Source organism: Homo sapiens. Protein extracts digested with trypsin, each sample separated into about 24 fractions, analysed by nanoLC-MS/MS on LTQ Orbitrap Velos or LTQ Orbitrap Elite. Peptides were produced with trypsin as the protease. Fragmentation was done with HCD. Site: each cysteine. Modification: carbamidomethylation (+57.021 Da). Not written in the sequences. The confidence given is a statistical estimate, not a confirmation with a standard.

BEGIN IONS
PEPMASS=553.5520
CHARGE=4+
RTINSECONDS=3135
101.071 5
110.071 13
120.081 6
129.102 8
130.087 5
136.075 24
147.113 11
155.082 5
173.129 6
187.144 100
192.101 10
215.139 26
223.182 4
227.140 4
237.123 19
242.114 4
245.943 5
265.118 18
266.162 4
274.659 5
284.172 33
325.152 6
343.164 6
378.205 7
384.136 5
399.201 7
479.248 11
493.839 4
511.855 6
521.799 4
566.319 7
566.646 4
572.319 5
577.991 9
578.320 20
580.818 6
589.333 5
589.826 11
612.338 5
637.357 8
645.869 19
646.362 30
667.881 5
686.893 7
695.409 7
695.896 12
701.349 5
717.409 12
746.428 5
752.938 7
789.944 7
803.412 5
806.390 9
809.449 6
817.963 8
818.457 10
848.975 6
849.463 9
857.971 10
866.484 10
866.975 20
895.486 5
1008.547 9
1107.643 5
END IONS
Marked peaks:
ion	m/z
imm. H	110.071
imm. F	120.081
y1-H2O	129.102
y1-NH3	130.087
imm. Y	136.075
y1	147.113
int PG	155.082
a2	187.144
b2	215.139
int YT-CO	237.123
int PGS	242.114
int YT	265.118
y2-H2O	266.162
y2	284.172
int TPGS	343.164
b3	378.205
y3	399.201
b4	479.248
y15³⁺	578.320
y9-H2O²⁺	580.818
y9²⁺	589.826
y10-H2O²⁺	637.357
y10²⁺	646.362
y11-H2O²⁺	686.893
y11²⁺	695.896
y12²⁺	746.428
y13²⁺	789.944
y14-H2O²⁺	809.449
y14²⁺	818.457
y15-H2O²⁺	857.971
y15²⁺	866.975
Candidate sequences:
  TIYTPGSTVLYRIFTVN(deam)HK (99%)
Modified residues: deamidation on N17
Elemental formula: C103H159N25O29
Precursor error: +2.4 ppm
Matched intensity: 68%
Precursor neutral mass: 2210.179 Da
Residues whose order the peaks leave open: T1-I2, Y11-V16